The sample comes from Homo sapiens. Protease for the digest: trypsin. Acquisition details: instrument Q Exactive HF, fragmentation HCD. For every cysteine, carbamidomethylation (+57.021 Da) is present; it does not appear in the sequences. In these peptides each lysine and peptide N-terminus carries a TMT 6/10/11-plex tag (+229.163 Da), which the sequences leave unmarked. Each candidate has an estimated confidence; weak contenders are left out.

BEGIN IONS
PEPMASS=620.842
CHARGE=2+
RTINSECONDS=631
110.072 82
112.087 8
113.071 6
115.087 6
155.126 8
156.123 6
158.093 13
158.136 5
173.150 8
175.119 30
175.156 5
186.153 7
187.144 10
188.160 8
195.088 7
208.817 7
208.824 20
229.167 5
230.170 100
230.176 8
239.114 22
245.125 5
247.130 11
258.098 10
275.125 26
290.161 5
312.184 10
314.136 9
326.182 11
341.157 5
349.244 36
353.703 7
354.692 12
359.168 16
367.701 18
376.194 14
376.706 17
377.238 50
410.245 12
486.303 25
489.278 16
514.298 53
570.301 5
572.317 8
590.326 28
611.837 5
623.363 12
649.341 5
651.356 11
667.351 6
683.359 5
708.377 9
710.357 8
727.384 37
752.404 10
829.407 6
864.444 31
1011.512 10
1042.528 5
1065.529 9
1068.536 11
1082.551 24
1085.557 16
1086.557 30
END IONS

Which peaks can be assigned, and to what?
Imm-H	110.072
Imm-R-NH3	112.087
y1-NH3	158.093
y1	175.119
tag ion	230.170
internal-HT	239.114
y2-NH3	245.125
internal-HH-CO	247.130
internal-HH	275.125
a1	349.244
y4-NH3	359.168
b4-H2O²⁺	367.701
y4	376.194
b4²⁺	376.706
b1	377.238
a2	486.303
y5	489.278
b2	514.298
y6-H2O	572.317
y6	590.326
parent-H2O²⁺	611.837
a3	623.363
b3	651.356
y7-NH3	710.357
y7	727.384
b4	752.404
y8	864.444

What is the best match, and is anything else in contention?
FHHTIGGSR (almost certain)

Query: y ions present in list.
y1, y4, y5, y6, y7 and y8.

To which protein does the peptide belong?
Large ribosomal subunit protein eL15 (RPL15, P61313), residues 180 to 188.